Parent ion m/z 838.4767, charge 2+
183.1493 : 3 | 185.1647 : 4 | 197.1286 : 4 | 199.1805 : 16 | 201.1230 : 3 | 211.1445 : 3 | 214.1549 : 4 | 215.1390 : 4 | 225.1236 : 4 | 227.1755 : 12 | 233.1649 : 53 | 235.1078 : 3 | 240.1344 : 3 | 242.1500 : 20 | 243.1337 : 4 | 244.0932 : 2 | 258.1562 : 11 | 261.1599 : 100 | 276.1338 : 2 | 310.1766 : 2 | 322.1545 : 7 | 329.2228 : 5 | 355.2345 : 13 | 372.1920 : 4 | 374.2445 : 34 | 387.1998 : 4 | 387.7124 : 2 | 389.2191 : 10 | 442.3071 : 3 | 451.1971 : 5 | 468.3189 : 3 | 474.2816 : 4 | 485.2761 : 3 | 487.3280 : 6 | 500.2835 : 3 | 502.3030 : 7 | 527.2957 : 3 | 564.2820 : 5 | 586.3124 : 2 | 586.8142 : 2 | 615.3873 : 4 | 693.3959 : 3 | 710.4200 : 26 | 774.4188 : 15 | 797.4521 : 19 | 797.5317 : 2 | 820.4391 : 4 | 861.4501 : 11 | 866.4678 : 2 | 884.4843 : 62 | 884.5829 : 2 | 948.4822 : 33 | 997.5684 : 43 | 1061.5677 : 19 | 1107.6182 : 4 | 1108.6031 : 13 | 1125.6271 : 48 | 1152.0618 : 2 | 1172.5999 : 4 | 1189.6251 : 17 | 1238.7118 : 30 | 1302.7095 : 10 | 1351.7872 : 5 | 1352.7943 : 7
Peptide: FLIIQLSSPLLEM[+15.9949]R
Confidence in the match: high
PTMs: oxidation on M13
Formula: C77H130N18O21S
Theoretical neutral mass: 1674.9379 Da
Precursor error: +0.6 ppm
Explained intensity: 88%
From protein: Small ribosomal subunit protein bS6 (rpsF, Q8KAM1)
Location: 91-104
Protein's organism: Chlorobaculum tepidum
Observed mass: 1674.939 Da
Ions assigned: 183.15 int. PL-CO; 199.18 int. LI-CO; 201.12 int. LS; 211.14 int. PL; 214.15 int. IQ-CO; 215.14 int. LE-CO; 225.12 int. LE-H2O; 227.18 int. LI; 233.16 a2; 242.15 int. IQ; 243.13 int. LE; 258.16 y2-CH4SO; 261.16 b2; 322.15 y2; 355.23 int. IIQ; 374.24 b3; 387.20 y3-CH4SO; 451.20 y3; 468.32 int. LIIQ; 487.33 b4; 500.28 y4-CH4SO; 564.28 y4; 586.31 y10-H2O^2; 586.81 y10-H2O^2 iso1; 615.39 b5; 710.42 y6-CH4SO; 774.42 y6; 797.45 y7-CH4SO; 861.45 y7; 884.48 y8-CH4SO; 948.48 y8; 997.57 y9-CH4SO; 1061.57 y9; 1125.63 y10-CH4SO; 1172.60 y10-NH3; 1189.63 y10; 1238.71 y11-CH4SO; 1302.71 y11; 1351.79 y12-CH4SO; 1352.79 y12-CH4SO iso1

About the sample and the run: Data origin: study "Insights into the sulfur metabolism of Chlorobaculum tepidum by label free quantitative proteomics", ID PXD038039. This one is from Chlorobaculum tepidum TLS. Lysis in S-TRAP buffer, TCEP/IAA, S-TRAP digestion, C18 desalting; nanoLC (C18, 45 min gradient for globules, 180 min for cells) on Orbitrap Fusion Lumos, DDA, HCD. The sample: material: whole cell lysate; time: 40 hours post incubation. The digestion used trypsin. The technique used to fragment the peptides was HCD.